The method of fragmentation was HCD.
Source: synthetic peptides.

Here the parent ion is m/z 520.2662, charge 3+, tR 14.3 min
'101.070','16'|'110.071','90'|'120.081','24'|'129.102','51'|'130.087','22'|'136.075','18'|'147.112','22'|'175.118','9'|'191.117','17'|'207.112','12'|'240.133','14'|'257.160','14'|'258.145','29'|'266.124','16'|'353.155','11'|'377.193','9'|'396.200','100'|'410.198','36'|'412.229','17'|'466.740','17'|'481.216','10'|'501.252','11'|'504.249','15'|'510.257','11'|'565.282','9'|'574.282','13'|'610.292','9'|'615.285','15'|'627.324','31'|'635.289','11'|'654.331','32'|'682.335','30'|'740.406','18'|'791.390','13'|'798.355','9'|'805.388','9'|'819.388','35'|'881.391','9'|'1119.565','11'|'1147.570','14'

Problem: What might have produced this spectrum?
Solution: AFSRGYHLSQHQK
Estimated confidence: very high, 99%

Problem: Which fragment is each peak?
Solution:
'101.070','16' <imm. Q>|'110.071','90' <imm. H>|'120.081','24' <imm. F>|'129.102','51' <y1-H2O>|'130.087','22' <y1-NH3>|'136.075','18' <imm. Y>|'147.112','22' <y1>|'175.118','9' <?>|'191.117','17' <a2>|'207.112','12' <?>|'240.133','14' <?>|'257.160','14' <y2-H2O>|'258.145','29' <y2-NH3>|'266.124','16' <int QH>|'353.155','11' <int SQH>|'377.193','9' <int RGY>|'396.200','100' <?>|'410.198','36' <b7++>|'412.229','17' <y3>|'466.740','17' <b8++>|'481.216','10' <int SQHQ>|'501.252','11' <b5-H2O>|'504.249','15' <?>|'510.257','11' <b9++>|'565.282','9' <b10-H2O++>|'574.282','13' <b10++>|'610.292','9' <y5-NH3>|'615.285','15' <?>|'627.324','31' <y5>|'635.289','11' <?>|'654.331','32' <a6>|'682.335','30' <b6>|'740.406','18' <y6>|'791.390','13' <a7>|'798.355','9' <?>|'805.388','9' <?>|'819.388','35' <b7>|'881.391','9' <?>|'1119.565','11' <a10>|'1147.570','14' <b10>

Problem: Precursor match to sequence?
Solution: Theory gives m/z 520.2673; the error is then -2.1 ppm.